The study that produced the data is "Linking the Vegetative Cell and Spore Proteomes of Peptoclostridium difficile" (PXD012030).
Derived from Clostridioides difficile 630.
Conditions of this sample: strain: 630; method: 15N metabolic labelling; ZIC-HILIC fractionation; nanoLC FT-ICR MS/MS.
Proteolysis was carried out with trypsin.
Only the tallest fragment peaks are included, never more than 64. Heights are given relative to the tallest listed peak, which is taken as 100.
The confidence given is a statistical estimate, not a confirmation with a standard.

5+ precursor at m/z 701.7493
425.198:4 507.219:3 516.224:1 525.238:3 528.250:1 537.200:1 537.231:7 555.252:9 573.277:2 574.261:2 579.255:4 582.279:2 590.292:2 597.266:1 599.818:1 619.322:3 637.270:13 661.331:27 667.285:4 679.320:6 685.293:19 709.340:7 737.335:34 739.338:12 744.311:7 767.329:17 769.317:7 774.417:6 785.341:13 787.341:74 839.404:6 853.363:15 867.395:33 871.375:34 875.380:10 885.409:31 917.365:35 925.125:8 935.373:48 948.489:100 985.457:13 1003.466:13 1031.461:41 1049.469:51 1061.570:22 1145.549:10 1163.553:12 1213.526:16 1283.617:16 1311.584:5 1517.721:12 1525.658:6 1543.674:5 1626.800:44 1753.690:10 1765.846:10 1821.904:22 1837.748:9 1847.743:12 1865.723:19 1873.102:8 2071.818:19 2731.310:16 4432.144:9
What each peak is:
  590.292 y5
  599.818 b10²⁺
  619.322 b5
  661.331 y6
  744.311 int(PHHENE)
  774.417 y7
  948.489 b8
  1061.570 b9
  1283.617 y11
  1517.721 y13
  1626.800 b15
  1765.846 y15
  2731.310 b24
Call: RYLGETIDIHAGGQDLTFPHHENEIAQSEAR
Chance of being right: 0.90
Other contenders: n/a
Modifications: none
Formula: C151H230N46O51
Theoretical neutral mass: 3503.6818 Da
Mass error: +8.1 ppm
Matched intensity: 26%
Cleavages seen: 11 of 30
Protein: Cysteine--tRNA ligase (cysS, Q18CD5)
Protein's organism: Clostridioides difficile
Precursor neutral mass: 3503.710 Da